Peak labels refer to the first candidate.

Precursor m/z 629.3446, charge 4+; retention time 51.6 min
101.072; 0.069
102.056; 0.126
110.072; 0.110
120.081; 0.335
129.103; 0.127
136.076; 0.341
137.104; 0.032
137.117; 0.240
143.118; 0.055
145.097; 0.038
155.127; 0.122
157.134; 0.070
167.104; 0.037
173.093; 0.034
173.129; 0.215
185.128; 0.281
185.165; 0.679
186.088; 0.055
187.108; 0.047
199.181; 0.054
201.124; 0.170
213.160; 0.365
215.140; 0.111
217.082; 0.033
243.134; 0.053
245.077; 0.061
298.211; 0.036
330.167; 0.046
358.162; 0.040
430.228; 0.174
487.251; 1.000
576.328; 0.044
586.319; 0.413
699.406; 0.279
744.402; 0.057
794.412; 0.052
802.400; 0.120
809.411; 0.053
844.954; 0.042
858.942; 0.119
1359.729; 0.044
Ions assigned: {"y1": 185.128, "y3^2": 187.108, "y4": 430.228, "y5": 487.251, "y6": 586.319, "y7": 699.406, "b2": 213.160, "b12": 1359.729, "b14^2": 802.400, "b15^2": 858.942, "a2": 185.165, "int LE-CO": 215.140, "int ED-CO": 217.082, "int LE": 243.134, "int ED": 245.077, "int LED": 358.162, "imm. E": 102.056}
Sequences that fit: {"VLEDSDLK(+8.01)K(+8.01)SDIDEIVLVGGSTR(+10.01)": "90%"}
PTMs: a heavy SILAC label on K8, a heavy SILAC label on K9 and a heavy SILAC label on R23; Theoretical neutral mass: 2513.3435 Da; Explained intensity: 62%; Bonds covered: 10 of 22; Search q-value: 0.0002; Source protein: Endoplasmic reticulum chaperone BiP (HSPA5, P11021); Neutral mass: 2513.349 Da; Stretches of unproven order: V1-L2, E3-I12, D13-E14, S21-T22

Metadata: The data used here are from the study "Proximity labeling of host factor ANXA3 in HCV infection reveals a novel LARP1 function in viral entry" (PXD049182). Experimental condition: organism: Homo sapiens; hepatitis C virus; strain: Huh7.5; material: cell lysate streptavidin pull-down; extract: biotinylated proteins, streptavidin enrichment, in-gel trypsin digest. Proteolytic enzyme: trypsin. Setup: Q Exactive, HCD.